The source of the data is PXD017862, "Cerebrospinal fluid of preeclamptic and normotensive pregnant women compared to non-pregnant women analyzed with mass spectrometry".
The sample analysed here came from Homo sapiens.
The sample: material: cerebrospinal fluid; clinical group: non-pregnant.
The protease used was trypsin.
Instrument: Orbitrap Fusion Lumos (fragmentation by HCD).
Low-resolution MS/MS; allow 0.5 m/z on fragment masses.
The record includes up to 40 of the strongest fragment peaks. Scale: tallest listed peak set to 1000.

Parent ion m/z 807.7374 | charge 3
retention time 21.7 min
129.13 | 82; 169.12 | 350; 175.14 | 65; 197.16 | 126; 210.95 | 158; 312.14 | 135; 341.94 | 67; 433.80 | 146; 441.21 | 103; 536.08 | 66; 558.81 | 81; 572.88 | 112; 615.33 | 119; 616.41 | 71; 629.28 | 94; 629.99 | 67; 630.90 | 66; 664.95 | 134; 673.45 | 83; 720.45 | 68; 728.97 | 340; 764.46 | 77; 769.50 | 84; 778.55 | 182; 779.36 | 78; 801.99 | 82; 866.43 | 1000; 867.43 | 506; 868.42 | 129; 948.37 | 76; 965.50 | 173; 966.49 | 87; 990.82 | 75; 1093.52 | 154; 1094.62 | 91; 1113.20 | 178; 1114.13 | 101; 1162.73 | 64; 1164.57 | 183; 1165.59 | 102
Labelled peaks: y1 +R (175.14); y6(2+) (341.94); y8 +PS (866.43); y8(2+) (433.80); y9 +V (965.50); y10 +Q (1093.52); y11 +A (1164.57); y17(2+) (990.82); y19(2+) +DE (1113.20); y20(2+) +V (1162.73); b2 +PV (197.16); b3 +D (312.14); b4 +E (441.21); b9(2+) (572.88); b10(2+) +L (629.28); b11(2+) +A (664.95); b12(2+) +Q (728.97); b13(2+) +V (778.55); a2 (169.12); y7 or b13-H2O(2+) (769.50); precursor-H2O(3+) (801.99); y8+i (867.43); y9+i (966.49); y10+i (1094.62); y11+i (1165.59)
Proposed peptide: PVDEYKDC[Carbamidomethyl]HLAQVPSHTVVAR 0.99
Modified residues: carbamidomethylation on C8
Error: -0.1 ppm
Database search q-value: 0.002
Protein match: Serotransferrin (TF, P02787)
Organism: Homo sapiens